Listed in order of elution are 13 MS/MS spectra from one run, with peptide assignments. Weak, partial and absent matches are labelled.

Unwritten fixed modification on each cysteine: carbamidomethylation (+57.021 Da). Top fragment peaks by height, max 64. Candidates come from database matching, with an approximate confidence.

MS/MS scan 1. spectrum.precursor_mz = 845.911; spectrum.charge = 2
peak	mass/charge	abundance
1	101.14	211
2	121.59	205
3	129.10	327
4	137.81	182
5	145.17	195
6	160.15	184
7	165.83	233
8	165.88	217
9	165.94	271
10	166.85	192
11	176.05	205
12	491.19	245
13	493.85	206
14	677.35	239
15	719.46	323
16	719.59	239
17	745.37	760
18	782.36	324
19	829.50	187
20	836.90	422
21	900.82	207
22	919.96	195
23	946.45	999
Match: KETEEKPGDKEDGTK [0.60]
Identified fragments:
y1-H2O 129.10
y6 677.35
b6 745.37
precursor-H2O²⁺ 836.90
y9 946.45

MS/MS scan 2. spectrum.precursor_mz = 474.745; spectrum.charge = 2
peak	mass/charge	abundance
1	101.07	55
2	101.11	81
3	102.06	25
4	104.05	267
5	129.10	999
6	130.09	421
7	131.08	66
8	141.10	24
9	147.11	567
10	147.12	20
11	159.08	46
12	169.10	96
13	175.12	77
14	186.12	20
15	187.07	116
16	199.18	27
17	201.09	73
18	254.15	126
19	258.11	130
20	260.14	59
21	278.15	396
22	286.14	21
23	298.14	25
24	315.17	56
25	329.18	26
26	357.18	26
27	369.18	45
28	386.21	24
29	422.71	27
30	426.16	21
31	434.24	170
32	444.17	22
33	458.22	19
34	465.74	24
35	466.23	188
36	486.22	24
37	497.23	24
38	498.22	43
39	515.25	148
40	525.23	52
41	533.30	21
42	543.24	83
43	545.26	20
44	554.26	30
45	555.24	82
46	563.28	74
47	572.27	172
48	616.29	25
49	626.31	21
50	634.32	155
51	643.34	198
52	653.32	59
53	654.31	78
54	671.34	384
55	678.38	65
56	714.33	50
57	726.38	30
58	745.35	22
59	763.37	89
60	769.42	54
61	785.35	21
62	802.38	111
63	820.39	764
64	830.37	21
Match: KGEAEGVMK [0.99]
Identified fragments:
a1 101.11
immonium E 102.06
immonium M 104.05
y1-H2O 129.10
y1-NH3 130.09
y1 147.11
GE-CO internal 159.08
b2-NH3 169.10
b2 186.12
GE internal 187.07
EA internal 201.09
GEA internal 258.11
y2-H2O 260.14
y2 278.15
EGV internal 286.14
b3-NH3 298.14
b3 315.17
AEGV internal 357.18
b4-NH3 369.18
b4 386.21
y4 434.24
precursor-H2O²⁺ 465.74
precursor-NH3²⁺ 466.23
b5-H2O 497.23
b5-NH3 498.22
b5 515.25
b6-H2O 554.26
b6-NH3 555.24
y5 563.28
b6 572.27
y6 634.32
a7 643.34
b7-H2O 653.32
b7-NH3 654.31
b7 671.34
y7-H2O 745.35
y7 763.37
b8-NH3 785.35
b8 802.38
y8 820.39

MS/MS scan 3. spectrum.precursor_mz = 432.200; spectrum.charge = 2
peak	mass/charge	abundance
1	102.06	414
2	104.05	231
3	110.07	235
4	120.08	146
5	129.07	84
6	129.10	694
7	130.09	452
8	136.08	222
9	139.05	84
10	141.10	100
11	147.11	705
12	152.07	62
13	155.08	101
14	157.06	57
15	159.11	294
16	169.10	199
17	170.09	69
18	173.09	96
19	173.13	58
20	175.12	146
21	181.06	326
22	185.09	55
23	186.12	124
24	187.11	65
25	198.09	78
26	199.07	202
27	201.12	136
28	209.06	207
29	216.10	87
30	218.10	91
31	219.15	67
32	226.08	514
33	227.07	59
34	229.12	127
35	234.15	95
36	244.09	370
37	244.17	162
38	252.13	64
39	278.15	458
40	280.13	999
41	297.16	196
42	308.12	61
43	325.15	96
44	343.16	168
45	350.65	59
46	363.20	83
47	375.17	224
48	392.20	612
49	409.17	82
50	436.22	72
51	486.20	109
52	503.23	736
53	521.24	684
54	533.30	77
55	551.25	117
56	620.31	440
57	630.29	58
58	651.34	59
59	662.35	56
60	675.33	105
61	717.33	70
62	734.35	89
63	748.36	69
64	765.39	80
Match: ENVENMK [0.99]
Identified fragments:
a1 102.06
immonium M 104.05
y1-H2O 129.10
y1-NH3 130.09
y1 147.11
VE-CO internal 201.12
a2 216.10
b2-H2O 226.08
b2-NH3 227.07
VE internal 229.12
b2 244.09
y2 278.15
b3-H2O 325.15
b3 343.16
y3-NH3 375.17
y3 392.20
y4-H2O 503.23
y4 521.24
y5 620.31
y6-NH3 717.33
y6 734.35

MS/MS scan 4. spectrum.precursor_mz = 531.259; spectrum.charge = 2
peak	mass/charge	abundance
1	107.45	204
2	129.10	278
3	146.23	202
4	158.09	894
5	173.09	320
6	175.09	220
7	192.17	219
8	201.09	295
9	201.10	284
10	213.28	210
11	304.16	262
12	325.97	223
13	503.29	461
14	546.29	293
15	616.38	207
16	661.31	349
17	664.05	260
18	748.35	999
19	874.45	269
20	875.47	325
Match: EAISDLEER [0.99]
Identified fragments:
y1-NH3 158.09
a2 173.09
b2 201.09
y2 304.16
y4 546.29
y5 661.31
y6 748.35

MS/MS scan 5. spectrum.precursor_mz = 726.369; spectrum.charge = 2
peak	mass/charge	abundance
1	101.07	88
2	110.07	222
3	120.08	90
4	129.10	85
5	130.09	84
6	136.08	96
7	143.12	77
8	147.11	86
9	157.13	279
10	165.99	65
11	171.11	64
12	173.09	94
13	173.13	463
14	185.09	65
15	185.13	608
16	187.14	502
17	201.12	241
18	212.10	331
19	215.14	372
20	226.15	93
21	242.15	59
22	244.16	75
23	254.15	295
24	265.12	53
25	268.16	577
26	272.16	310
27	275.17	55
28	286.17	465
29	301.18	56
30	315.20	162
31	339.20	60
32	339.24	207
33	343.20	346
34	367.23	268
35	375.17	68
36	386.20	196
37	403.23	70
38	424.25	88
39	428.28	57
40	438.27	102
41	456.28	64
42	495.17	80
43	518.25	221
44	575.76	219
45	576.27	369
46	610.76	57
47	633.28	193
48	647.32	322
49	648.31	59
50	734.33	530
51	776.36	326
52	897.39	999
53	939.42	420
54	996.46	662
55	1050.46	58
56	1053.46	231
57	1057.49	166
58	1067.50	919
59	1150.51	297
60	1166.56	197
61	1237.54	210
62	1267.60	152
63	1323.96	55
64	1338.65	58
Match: IATVAVYTDDQQK [0.90]
Identified fragments:
immonium Q 101.07
y1-H2O 129.10
y1-NH3 130.09
immonium Y 136.08
VA-CO internal 143.12
y1 147.11
a2 157.13
VA internal 171.11
AT internal 173.09
TV-CO internal 173.13
b2 185.13
TV internal 201.12
ATV-H2O internal 254.15
YT internal 265.12
b3-H2O 268.16
ATV internal 272.16
y2 275.17
b3 286.17
ATVA internal 343.20
b4-H2O 367.23
y3-NH3 386.20
y3 403.23
a5 428.28
b5-H2O 438.27
b5 456.28
YTDD internal 495.17
y4 518.25
y5 633.28
y6 734.33
y7 897.39
y8 996.46
y9-NH3 1050.46
y9 1067.50
y10 1166.56
y11 1267.60
y12 1338.65
Further peaks fit a co-eluting peptide: TLSPNYEAGSMGPK, 2+, precursor 726.34. Ions: b2 215.14, y2 244.16, y3 301.18, y7 647.32, y8 776.36, y9 939.42, y10 1053.46, y11 1150.51

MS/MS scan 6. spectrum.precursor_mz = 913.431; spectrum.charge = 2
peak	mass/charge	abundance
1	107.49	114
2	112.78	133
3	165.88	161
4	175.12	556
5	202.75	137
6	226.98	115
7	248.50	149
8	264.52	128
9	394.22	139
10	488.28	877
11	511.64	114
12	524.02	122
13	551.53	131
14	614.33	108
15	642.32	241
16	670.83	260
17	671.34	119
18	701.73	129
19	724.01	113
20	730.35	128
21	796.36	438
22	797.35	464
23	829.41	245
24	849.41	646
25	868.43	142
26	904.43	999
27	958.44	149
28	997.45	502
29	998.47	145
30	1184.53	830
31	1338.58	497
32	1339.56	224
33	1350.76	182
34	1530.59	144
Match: ENLERPEEPEDELAR [0.90]
Identified fragments:
y1 175.12
y4 488.28
b5 642.32
y11²⁺ 670.83
y7 829.41
b7 868.43
precursor-H2O²⁺ 904.43
y8 958.44
b8 997.45
y10 1184.53
b11 1338.58

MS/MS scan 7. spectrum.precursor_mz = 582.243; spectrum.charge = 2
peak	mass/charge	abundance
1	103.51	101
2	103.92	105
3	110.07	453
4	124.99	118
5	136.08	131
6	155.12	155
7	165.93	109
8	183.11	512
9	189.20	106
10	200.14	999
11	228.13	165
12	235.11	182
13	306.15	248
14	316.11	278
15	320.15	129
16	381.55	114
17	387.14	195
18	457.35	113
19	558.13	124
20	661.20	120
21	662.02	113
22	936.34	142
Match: NLTDAFDAHC [0.90]
Identified fragments:
immonium H 110.07
a2 200.14
b2 228.13
y2 316.11
y3 387.14
y8 936.34

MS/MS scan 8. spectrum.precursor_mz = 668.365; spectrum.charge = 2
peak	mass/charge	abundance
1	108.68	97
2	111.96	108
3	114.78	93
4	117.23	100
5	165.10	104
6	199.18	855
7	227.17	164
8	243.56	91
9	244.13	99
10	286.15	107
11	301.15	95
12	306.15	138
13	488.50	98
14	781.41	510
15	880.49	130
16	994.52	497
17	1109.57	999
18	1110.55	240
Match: LIDGGVYIQTTR [0.90]
Identified fragments:
a2 199.18
b2 227.17
y6 781.41
y7 880.49
y9 994.52
y10 1109.57

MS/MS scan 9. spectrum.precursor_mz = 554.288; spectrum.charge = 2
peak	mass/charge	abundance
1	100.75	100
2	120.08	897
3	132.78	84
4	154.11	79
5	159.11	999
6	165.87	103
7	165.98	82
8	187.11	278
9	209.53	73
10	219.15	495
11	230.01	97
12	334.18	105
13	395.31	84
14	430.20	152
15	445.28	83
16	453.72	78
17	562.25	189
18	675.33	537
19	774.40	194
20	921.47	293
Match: SVFVLDQDGK [0.90]
Identified fragments:
immonium F 120.08
a2 159.11
b2 187.11
b3 334.18
y4-NH3 430.20
y5 562.25
y6 675.33
y7 774.40
y8 921.47

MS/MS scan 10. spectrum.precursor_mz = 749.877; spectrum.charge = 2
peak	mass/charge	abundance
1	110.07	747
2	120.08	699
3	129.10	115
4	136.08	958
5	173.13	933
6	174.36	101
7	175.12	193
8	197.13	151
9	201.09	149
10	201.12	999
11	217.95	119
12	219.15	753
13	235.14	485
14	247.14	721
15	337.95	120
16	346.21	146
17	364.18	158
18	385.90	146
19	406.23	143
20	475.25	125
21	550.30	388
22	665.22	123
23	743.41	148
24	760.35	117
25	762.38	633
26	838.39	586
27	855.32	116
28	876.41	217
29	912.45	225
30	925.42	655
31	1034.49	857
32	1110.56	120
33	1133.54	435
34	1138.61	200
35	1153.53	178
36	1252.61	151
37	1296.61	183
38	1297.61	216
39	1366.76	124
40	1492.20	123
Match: VFVEVSPDGYTTGK [0.90]
Identified fragments:
immonium F 120.08
y1-H2O 129.10
immonium Y 136.08
a2 219.15
b2 247.14
b3 346.21
y4 406.23
b4 475.25
y8 838.39
b9-H2O 912.45
y9 925.42
y11 1153.53
y12 1252.61

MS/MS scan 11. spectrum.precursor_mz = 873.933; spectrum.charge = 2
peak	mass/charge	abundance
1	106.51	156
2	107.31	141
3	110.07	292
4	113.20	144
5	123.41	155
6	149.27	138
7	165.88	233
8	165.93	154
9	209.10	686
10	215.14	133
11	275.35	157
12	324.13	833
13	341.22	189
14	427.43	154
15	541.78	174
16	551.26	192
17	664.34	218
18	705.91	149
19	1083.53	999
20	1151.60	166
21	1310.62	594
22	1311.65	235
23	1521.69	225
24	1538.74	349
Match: AHDLNIGTYCIVASGR [0.90]
Identified fragments:
immonium H 110.07
b2 209.10
b3 324.13
LNI internal 341.22
b5 551.26
b6 664.34
y10 1083.53

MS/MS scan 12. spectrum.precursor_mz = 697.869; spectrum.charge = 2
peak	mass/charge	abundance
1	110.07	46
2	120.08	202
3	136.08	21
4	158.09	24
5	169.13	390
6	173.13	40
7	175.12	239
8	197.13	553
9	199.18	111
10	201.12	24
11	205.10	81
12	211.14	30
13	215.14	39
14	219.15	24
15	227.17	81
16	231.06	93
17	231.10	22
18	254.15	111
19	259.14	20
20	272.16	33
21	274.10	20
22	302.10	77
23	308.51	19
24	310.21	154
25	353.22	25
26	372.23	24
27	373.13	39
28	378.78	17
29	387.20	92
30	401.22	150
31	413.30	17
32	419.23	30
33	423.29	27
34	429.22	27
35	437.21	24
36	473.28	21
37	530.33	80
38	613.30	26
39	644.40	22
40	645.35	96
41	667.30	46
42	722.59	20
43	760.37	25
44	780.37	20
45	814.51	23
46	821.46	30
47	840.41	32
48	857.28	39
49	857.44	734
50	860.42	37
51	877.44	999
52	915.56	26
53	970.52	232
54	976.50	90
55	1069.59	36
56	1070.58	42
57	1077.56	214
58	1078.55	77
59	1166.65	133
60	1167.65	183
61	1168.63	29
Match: FGITVPITEFDR [0.99]
Identified fragments:
immonium F 120.08
y1-NH3 158.09
y1 175.12
b2 205.10
GIT-H2O internal 254.15
GIT internal 272.16
VPI internal 310.21
b4-H2O 401.22
b4 419.23
y3 437.21
y5 667.30
y6 780.37
y7-NH3 860.42
y7 877.44
y8 976.50
y9 1077.56

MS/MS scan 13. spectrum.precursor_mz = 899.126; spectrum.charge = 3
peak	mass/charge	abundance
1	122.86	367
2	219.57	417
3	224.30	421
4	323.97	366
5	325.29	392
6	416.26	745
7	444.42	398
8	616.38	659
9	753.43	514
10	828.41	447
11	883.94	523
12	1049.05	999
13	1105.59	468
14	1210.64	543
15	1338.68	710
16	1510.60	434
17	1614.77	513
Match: NAQDGISLIQTSEGALNETHSILQR [0.90]
Identified fragments:
y3 416.26
y5 616.38
y6 753.43
y15²⁺ 828.41
y16-NH3²⁺ 883.94
y19²⁺ 1049.05
y20²⁺ 1105.59
y10 1210.64

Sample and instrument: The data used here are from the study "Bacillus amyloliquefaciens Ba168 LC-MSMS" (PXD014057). The specimen is from Bacillus amyloliquefaciens. Shotgun proteomic profiling of the secreted proteins of the biocontrol strain Bacillus amyloliquefaciens Ba168 to identify antimicrobial proteins active against apple blue mold (Penicillium expansum). A single culture supernatant protein sample was analysed; no comparative groups. The sample: strain: Ba168 (CGMCC 6462); material: culture supernatant proteins; medium: inorganic nitrogen medium (glucose, ammonium sulfate); time: 72 h; extract: ammonium sulfate precipitate, tryptic digest. The digest was prepared with trypsin. Which instrument? Q Exactive.